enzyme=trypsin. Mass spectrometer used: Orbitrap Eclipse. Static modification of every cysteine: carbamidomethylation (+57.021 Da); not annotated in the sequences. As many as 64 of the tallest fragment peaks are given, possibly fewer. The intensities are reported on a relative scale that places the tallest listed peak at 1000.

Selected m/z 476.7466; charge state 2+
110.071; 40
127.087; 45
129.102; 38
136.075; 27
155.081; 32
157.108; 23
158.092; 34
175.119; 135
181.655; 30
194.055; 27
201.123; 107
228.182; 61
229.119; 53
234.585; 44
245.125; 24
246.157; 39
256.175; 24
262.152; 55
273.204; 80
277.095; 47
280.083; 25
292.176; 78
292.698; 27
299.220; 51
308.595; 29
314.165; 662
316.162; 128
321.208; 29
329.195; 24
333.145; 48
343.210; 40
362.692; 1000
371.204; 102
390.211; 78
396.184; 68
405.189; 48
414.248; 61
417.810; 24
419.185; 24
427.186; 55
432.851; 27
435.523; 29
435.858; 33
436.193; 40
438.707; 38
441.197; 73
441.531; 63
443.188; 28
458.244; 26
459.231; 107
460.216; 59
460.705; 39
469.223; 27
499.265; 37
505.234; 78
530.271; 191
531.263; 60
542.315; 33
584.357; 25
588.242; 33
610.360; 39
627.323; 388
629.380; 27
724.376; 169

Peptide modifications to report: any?
No modifications to list.

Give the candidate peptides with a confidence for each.
VEPPGGSPGR (prob. 98%)

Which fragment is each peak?
127.09 = int. PG-CO; 155.08 = int. PG; 157.11 = y1-H2O; 158.09 = y1-NH3; 175.12 = y1; 201.12 = a2; 229.12 = b2; 314.17 = y7 2+; 329.20 = y3; 362.69 = y8 2+; 530.27 = y6; 627.32 = y7; 724.38 = y8

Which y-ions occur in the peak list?
y1, y3, y6, y7 and y8.

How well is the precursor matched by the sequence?
Theoretical m/z = 476.7460, thus error = +1.3 ppm.

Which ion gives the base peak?
The annotation at m/z 362.692 is y8 2+, which stands for the last 8 residues (PPGGSPGR), charge 2+.